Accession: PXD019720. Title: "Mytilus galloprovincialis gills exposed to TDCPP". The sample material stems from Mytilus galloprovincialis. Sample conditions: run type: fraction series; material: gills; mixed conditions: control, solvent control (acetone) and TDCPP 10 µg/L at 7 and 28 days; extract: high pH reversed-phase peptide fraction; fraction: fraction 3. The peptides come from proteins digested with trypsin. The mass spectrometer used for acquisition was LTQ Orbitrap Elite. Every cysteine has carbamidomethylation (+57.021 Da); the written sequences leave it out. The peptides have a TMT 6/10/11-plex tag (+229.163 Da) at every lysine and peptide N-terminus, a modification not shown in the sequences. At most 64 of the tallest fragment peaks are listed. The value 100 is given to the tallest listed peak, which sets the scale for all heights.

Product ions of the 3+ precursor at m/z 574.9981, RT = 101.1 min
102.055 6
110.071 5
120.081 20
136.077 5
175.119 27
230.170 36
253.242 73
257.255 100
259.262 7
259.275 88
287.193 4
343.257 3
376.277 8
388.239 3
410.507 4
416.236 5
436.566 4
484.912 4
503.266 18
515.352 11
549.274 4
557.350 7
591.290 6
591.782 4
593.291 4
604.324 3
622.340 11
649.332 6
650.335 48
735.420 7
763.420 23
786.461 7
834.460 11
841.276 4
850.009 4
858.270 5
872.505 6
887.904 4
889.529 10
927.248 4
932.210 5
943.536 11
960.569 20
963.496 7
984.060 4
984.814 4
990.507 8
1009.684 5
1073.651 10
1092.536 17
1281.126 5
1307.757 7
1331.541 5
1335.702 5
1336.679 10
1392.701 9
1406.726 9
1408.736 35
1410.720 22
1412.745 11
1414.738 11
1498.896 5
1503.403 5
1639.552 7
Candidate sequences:
- GESFIAEEVKR (99%)
Chemical formula: C71[13C]8H129N17[15N]2O23; Theoretical neutral mass: 1721.9718 Da; Precursor mass error: +0.4 ppm; Intensity explained: 38%; Bond coverage: 9 of 10; Source protein: Endoplasmic reticulum resident protein 29 (MGAL_10B002933, A0A8B6FHR2); Location: 206-216; Taxon: Mytilus galloprovincialis; Order not fixed by the main ion series: V9-K10
Annotation: 175.119 is y1, 889.529 is y5, 960.569 is y6, 1073.651 is y7, 1307.757 is y9, 287.193 is b1, 416.236 is b2, 503.266 is b3, 650.335 is b4, 763.420 is b5, 834.460 is b6, 963.496 is b7, 1092.536 is b8, 515.352 is y2-17, 872.505 is y5-17, 943.536 is y6-17, 388.239 is a2, 622.340 is a4, 735.420 is a5, 102.055 is imm. E, 120.081 is imm. F, 230.170 is cleaved tag